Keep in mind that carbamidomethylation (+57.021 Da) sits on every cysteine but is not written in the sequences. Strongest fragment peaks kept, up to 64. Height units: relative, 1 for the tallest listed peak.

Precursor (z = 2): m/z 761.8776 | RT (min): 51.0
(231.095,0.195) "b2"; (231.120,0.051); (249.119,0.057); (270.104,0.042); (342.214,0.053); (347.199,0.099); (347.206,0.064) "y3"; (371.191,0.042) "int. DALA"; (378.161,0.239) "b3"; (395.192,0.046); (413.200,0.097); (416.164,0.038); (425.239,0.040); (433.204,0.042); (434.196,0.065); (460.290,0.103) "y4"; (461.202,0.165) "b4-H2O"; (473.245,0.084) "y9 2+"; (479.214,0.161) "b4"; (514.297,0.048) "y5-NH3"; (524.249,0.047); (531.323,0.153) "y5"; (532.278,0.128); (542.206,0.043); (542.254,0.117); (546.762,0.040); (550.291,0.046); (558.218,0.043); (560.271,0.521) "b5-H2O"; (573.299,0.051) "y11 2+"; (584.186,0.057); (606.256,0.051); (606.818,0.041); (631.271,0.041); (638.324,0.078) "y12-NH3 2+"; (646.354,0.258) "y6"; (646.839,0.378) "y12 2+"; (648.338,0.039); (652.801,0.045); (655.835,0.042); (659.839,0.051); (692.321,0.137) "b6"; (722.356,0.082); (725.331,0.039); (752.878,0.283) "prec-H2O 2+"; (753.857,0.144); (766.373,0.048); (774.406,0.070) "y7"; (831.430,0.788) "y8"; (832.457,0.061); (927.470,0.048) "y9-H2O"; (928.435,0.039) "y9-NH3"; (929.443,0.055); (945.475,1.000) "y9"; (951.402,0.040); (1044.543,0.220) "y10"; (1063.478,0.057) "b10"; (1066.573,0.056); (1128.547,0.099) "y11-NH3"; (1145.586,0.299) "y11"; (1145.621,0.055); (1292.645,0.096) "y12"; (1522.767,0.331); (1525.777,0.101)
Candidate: TEFTVNGQDALATR
Confidence: 99%
Modifications: none
Formula: C64H103N19O24
Monoisotopic mass: 1521.7423 Da
Cleavages seen: 10 of 13
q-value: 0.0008
From protein: Outer membrane protein beta-barrel domain-containing protein (BKM63_07515, A0A1J7CAI1)
Protein positions: 239-252
Measured neutral mass: 1521.741 Da

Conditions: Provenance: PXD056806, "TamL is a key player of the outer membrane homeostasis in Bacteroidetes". The biological material was derived from Flavobacterium johnsoniae. The sample: medium: CYE medium. Digestion was done with trypsin. Acquisition instrument: timsTOF Pro.